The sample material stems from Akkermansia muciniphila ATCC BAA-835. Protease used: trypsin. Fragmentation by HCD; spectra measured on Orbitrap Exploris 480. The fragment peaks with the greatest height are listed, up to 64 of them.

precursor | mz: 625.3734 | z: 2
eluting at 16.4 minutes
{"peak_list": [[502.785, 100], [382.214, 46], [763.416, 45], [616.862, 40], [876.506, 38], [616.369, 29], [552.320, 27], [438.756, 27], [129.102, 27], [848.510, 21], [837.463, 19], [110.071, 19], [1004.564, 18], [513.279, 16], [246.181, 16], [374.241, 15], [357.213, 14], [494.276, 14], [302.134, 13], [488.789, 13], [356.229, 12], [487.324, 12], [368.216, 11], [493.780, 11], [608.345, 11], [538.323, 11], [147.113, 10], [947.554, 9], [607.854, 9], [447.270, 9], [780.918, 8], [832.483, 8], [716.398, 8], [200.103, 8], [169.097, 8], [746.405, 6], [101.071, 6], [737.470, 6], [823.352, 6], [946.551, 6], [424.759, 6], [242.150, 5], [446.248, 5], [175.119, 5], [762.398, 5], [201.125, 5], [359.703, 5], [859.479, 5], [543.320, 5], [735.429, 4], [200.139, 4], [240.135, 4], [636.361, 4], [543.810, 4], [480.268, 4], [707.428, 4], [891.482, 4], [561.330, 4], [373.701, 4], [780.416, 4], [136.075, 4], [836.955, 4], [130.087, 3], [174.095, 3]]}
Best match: QLRDIHIQVK
Estimated probability: 0.99
Other possibilities: none
Chemical formula: C55H96N18O15; Calculated monoisotopic mass: 1248.7303 Da; Share of listed intensity explained: 73%; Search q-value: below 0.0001; Protein: Aspartate--tRNA(Asp/Asn) ligase (aspS, B2UKU7); Protein positions: 583-592; Protein's organism: Akkermansia muciniphila; Measured neutral mass: 1248.732 Da; Order taken from the database: Q1-L2, R3-D4, I5-H6
Labelled peaks: y1 147.113, y2 246.181, y3 374.241, y4 487.324, y6 737.470, b2 242.150, b4 513.279, b6 763.416, b6++ 382.214, b7 876.506, b7++ 438.756, b8 1004.564, b8++ 502.785, b9++ 552.320, y1-H2O 129.102, y1-NH3 130.087, y3-H2O 356.229, y3-NH3 357.213, b5-H2O 608.345, b6-NH3++ 373.701, b7-NH3 859.479, b8-H2O++ 493.780, b8-NH3++ 494.276, b9-H2O++ 543.320, b9-NH3++ 543.810, a1 101.071, a6 735.429, a7 848.510, prec-H2O++ 616.369, prec-NH3++ 616.862, immonium H 110.071